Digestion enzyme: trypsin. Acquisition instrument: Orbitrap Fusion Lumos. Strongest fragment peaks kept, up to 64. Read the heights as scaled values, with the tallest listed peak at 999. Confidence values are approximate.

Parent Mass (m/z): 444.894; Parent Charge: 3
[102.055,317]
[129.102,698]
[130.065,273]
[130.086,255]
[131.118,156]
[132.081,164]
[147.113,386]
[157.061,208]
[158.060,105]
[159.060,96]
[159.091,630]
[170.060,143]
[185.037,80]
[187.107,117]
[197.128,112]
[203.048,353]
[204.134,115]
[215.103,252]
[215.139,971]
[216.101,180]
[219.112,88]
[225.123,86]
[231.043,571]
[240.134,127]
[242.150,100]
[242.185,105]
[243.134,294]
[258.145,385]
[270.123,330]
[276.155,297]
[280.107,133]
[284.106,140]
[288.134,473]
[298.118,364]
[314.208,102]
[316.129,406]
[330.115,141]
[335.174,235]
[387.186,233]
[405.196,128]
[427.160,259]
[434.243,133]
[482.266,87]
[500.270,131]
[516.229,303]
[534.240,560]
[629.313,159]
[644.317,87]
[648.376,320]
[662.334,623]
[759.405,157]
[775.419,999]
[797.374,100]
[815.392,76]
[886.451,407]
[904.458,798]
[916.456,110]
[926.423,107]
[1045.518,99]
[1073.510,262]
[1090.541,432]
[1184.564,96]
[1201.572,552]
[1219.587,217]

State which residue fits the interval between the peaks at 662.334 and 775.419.
Between the peaks lies a gap of 113.085, matching leucine or isoleucine (L/I), for which the residue mass is 113.084.

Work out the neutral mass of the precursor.
Take the m/z, subtract 1.00728, multiply what remains by 3, and you get 1331.660 Da.

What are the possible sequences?
LEWELKEEEK
Assignment confidence: almost certain

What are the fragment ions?
147.113 is y1, 276.155 is y2, 405.196 is y3, 534.240 is y4, 662.334 is y5, 775.419 is y6, 904.458 is y7, 1090.541 is y8, 1219.587 is y9, 243.134 is b2, 129.102 is y1-H2O, 130.086 is y1-NH3, 258.145 is y2-H2O, 387.186 is y3-H2O, 516.229 is y4-H2O, 886.451 is y7-H2O, 1073.510 is y8-NH3, 1201.572 is y9-H2O, 225.123 is b2-H2O, 215.139 is a2, 242.185 is int. LK, 288.134 is int. EW-CO, 298.118 is int. EW-H2O, 316.129 is int. EW, 500.270 is int. ELKE, 102.055 is imm E, 159.091 is imm W